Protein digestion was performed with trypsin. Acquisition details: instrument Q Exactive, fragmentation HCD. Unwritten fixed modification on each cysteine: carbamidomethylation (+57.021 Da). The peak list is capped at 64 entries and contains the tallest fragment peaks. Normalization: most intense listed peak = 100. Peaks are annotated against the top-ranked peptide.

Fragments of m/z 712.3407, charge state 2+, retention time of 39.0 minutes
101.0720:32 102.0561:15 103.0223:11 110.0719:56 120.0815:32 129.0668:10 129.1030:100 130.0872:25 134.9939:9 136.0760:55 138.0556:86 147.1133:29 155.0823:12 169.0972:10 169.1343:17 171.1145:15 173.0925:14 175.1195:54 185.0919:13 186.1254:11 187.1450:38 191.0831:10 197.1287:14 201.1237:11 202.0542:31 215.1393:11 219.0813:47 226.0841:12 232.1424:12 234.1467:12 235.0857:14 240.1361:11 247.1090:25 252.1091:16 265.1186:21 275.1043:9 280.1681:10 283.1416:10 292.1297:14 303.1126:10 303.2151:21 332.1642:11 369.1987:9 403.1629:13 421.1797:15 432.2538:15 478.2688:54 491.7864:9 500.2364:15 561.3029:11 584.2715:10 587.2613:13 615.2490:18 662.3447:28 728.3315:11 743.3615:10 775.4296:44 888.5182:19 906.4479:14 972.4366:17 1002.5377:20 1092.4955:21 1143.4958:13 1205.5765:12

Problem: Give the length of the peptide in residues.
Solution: Residue count: 12.

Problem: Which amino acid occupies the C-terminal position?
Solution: That is lysine (K).

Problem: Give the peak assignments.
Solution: 101.0720 Imm-Q; 102.0561 Imm-E; 110.0719 Imm-H; 120.0815 Imm-F; 129.1030 y1-H2O; 130.0872 y1-NH3; 136.0760 Imm-Y; 147.1133 y1; 155.0823 b2-CH4SO; 191.0831 a2; 219.0813 b2; 234.1467 y2; 332.1642 b3; 478.2688 y4; 587.2613 b10-NH3++; 906.4479 y7; 1092.4955 y9; 1205.5765 y10

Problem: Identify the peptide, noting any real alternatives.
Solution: AM(+15.99)IGEQYHPFSK
Probability correct: 0.99